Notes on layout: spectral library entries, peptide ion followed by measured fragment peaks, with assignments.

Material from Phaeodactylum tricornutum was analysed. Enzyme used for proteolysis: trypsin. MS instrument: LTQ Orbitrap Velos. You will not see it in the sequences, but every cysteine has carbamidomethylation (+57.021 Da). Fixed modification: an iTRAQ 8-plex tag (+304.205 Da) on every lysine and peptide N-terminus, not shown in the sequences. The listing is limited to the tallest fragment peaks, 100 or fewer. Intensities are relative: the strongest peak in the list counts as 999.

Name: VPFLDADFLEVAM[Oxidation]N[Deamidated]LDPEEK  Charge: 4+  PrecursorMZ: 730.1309
102.054	25	Imm-E
136.076	25	?
138.055	18	?
141.093	18	?
143.100	20	?
147.109	23	?
149.116	18	?
199.108	63	internal PE-CO
201.123	29	internal LD-CO
201.185	20	?
203.183	21	?
213.088	18	internal DP
219.080	44	internal AM[Oxidation]
219.194	74	?
221.195	35	?
223.201	24	?
227.103	141	internal PE
229.119	44	internal LD
243.133	57	internal LE
245.127	26	internal PF
251.170	51	?
261.159	18	internal FL
263.069	63	internal M[Oxidation]N[Deamidated]
270.109	20	?
300.157	26	?
302.098	30	internal DAD
305.209	70	whole tag
334.107	120	internal AM[Oxidation]N[Deamidated]
342.205	23	?
356.145	59	internal PEE
358.211	20	internal PFL
376.158	39	?
376.286	24	a1
381.245	37	?
390.201	28	internal FLE
394.725	54	y4-H2O++
403.235	66	?
403.262	62	?
403.730	841	y4++
404.276	999	b1
415.183	21	internal LDAD
419.196	23	?
429.180	20	?
433.175	58	internal VAM[Oxidation]N[Deamidated]
438.763	21	?
447.190	60	internal EVAM[Oxidation]
449.166	19	internal DADF
451.315	334	y1
461.244	82	y5++
473.239	165	internal PFLD
491.180	125	internal M[Oxidation]N[Deamidated]LD
498.210	20	?
505.232	31	?
531.789	42	?
544.208	51	?
562.214	159	?
562.350	37	y2-H2O
580.357	283	y2
605.324	84	?
648.398	216	b3
659.303	184	internal PFLDAD
661.286	58	?
661.868	58	?
675.313	24	?
691.362	35	?
709.399	126	y3
726.396	36	?
726.891	38	?
761.486	72	b4
775.909	22	?
778.374	20	?
788.447	32	y4-H2O
790.332	49	?
805.453	42	?
806.453	747	y4
876.514	90	b5
903.416	23	?
919.458	21	y13-H2O++
920.483	28	?
921.478	229	y5
923.469	20	?
947.549	50	b6
1024.501	22	?
1034.574	49	y6
1048.495	81	?
1049.513	40	?
1050.482	19	?
1062.573	331	b7
1147.566	19	?
1149.577	61	y7
1209.640	184	b8
1296.604	24	y8
1322.723	42	b9
1323.706	19	?
1367.676	41	y9
1451.762	75	b10
1480.641	29	?
1550.849	43	b11
1551.796	25	?
1709.789	18	?
P(correct): 0.90
Not ruled out: VPFLDADFLEVAM[Oxidation]NLDPEEK with an M+1 precursor, 0.05

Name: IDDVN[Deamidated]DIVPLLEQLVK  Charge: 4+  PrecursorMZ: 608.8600
100.876	34	?
102.037	28	?
102.055	65	Imm-E
110.848	27	?
136.076	80	?
140.435	33	?
145.108	57	?
153.107	33	?
183.149	168	internal PL-CO
185.165	56	?
201.185	53	?
205.576	39	?
211.145	180	internal PL
219.194	157	?
221.194	64	?
222.150	39	?
223.201	50	?
231.061	157	internal DD
240.099	38	?
253.109	34	?
275.694	52	y2++
305.210	107	whole tag
307.152	32	?
316.145	52	?
324.228	99	internal PLL
330.130	56	internal DDV
344.144	177	internal N[Deamidated]DI
371.191	87	internal LEQ
371.741	36	?
387.264	93	?
418.293	165	b1
443.209	62	internal VN[Deamidated]DI
451.315	999	y1
453.272	198	?
489.242	39	?
491.208	34	?
508.337	151	?
533.315	88	b2
535.311	39	?
548.365	46	?
549.377	63	?
550.383	618	y2
560.650	34	?
564.397	56	?
579.378	46	?
580.352	45	?
581.328	230	internal PLLEQ
613.393	61	y8-H2O++
622.398	631	y8++
638.348	45	?
648.346	787	b3
663.470	209	y3
671.930	159	y9++
694.415	184	?
731.985	56	?
747.416	256	b4
774.509	64	y4-NH3
791.523	109	y4
792.512	58	?
793.479	104	?
794.461	40	?
798.949	45	?
834.483	59	y12-H2O++
920.569	126	y5
977.467	668	b6
1005.344	40	?
1033.740	58	?
1090.550	423	b7
1189.621	288	b8
1190.610	136	?
1243.797	135	y8
1244.777	68	?
1521.652	41	?
1536.919	33	?
1820.258	41	?
P(correct): 0.95

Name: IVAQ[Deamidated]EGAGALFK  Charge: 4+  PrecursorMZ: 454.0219
102.055	171	Imm-E
129.066	39	internal GA
141.094	25	?
141.101	27	?
143.101	52	?
145.107	55	?
149.116	21	?
153.108	127	?
155.081	22	?
157.133	21	?
161.110	19	?
162.094	19	?
166.102	18	?
171.113	24	internal VA
173.092	32	internal AQ[Deamidated]-CO
175.119	30	?
186.087	52	internal GAG
187.071	70	internal EG
201.087	105	internal AQ[Deamidated]
201.184	74	?
209.650	31	?
219.194	113	?
221.194	48	?
223.201	39	?
226.162	22	y1++
229.129	26	?
233.165	50	?
241.083	37	internal Q[Deamidated]E-H2O
242.151	26	internal GAL
256.092	28	?
257.124	54	internal GAGA
259.092	43	internal Q[Deamidated]E
259.183	54	?
288.201	43	?
294.703	59	?
297.119	67	?
298.103	31	internal Q[Deamidated]EG-H2O
299.696	294	y2++
300.155	29	internal VAQ[Deamidated]
305.209	207	whole tag
315.128	28	internal EGAG
316.113	23	internal Q[Deamidated]EG
330.131	33	?
341.145	25	?
342.212	37	?
356.239	43	y3++
359.222	36	?
368.156	72	?
369.138	45	?
370.208	21	?
380.198	21	?
386.168	37	?
387.151	41	internal AQ[Deamidated]EG
387.270	92	?
390.299	64	a1
398.250	26	?
417.291	45	?
418.294	990	b1
423.746	93	?
426.161	55	?
443.251	50	?
450.311	54	?
451.315	999	y1
452.257	307	?
458.189	24	?
478.778	21	?
487.775	130	?
489.325	61	?
497.197	73	?
500.355	58	?
515.210	60	?
516.285	103	?
516.364	23	?
517.362	507	b2
569.376	284	?
586.245	51	?
588.399	283	b3
597.376	46	?
598.383	894	y2
604.358	52	?
614.273	27	?
628.293	26	?
661.377	100	?
685.314	37	?
711.469	215	y3
717.440	189	b4
755.442	22	?
782.504	45	y4
839.528	101	y5
846.486	64	b5
859.441	48	?
870.474	28	?
885.498	68	b6-H2O
903.505	153	b6
910.560	19	y6
967.581	42	y7
968.599	18	?
974.528	25	?
1031.563	141	b8
1102.602	137	b9
P(correct): 0.99

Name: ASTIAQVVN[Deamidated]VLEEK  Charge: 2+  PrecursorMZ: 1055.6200
100.573	27	?
219.195	130	?
221.194	39	?
305.209	81	whole tag
357.807	28	?
371.523	26	?
376.247	70	b1
378.516	31	?
394.208	51	?
405.861	26	?
411.261	38	?
412.214	55	?
423.028	30	?
448.308	49	?
451.314	188	y1
496.229	38	?
525.305	44	?
547.370	35	?
548.369	518	?
552.292	31	?
580.356	73	y2
588.785	41	?
602.855	29	?
619.405	241	?
653.367	45	?
677.411	81	b4
734.644	29	?
748.439	56	b5
752.561	28	?
811.343	37	?
822.471	65	y4
853.496	96	?
883.159	37	?
921.554	109	y5
934.545	55	?
946.522	44	?
949.432	48	?
972.957	41	?
975.577	90	b7
993.502	38	?
998.535	376	?
999.034	999	?
1034.548	128	?
1036.584	94	y6
1044.529	72	?
1046.604	146	p-H2O++
1048.629	80	?
1049.952	78	?
1050.916	86	?
1051.092	101	?
1052.548	115	?
1053.065	76	?
1053.271	72	?
1053.371	75	?
1053.584	99	?
1053.787	119	?
1053.995	106	?
1057.307	119	?
1057.624	107	b8-NH3
1057.726	123	?
1057.824	84	?
1058.147	112	?
1058.460	95	?
1058.668	92	?
1100.558	44	?
1112.057	29	?
1135.642	78	y7
1167.033	42	?
1178.570	36	?
1180.584	50	?
1181.068	30	?
1181.968	31	?
1189.673	141	b9
1214.728	36	?
1216.596	34	?
1219.652	35	?
1246.529	35	?
1256.554	43	?
1261.467	29	?
1288.746	70	b10
1291.706	57	?
1318.628	33	?
1323.659	32	?
1359.679	46	?
1360.642	66	?
1376.198	36	?
1401.837	50	b11
1402.860	41	?
1417.651	94	?
1433.815	94	y10
1434.892	31	?
1439.702	50	?
1448.730	86	?
1449.695	113	?
1451.015	32	?
1531.910	36	?
1586.813	54	?
1659.906	54	b13
1806.021	46	?
1807.029	71	?
P(correct): 0.99